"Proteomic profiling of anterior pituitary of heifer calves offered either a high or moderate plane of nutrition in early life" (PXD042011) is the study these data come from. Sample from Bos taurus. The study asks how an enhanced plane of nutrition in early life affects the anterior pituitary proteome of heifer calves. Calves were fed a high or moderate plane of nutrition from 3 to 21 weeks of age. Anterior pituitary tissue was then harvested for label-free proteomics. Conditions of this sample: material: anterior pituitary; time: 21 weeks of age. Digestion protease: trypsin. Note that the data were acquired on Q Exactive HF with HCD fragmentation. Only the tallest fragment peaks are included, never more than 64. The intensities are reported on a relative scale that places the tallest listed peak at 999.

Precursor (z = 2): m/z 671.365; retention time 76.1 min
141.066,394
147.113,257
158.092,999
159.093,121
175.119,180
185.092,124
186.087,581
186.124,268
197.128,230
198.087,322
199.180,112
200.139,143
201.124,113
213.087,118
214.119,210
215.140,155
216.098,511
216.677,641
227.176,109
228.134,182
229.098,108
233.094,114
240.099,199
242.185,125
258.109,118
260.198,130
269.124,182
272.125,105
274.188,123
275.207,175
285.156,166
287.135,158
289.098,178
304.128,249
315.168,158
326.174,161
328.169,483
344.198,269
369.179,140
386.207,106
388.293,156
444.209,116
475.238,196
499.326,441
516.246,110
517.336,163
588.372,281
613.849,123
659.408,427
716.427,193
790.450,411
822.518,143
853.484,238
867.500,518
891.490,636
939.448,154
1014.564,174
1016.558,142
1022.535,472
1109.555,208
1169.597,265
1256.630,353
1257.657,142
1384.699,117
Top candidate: MPVFPGVDPAALK (very likely)
Formula: C63H100N14O16S; Monoisotopic mass: 1340.7162 Da; Share of listed intensity explained: 16%; Cleavages seen: 6 of 12; Observed mass: 1340.715 Da
Fragment matches: 867.50 y(9), 328.17 b(3), 499.33 y(5), 147.11 y(1), 475.24 b(4), 1014.56 y(10), 260.20 y(2), 242.19 y(2)-18, 229.10 b(2)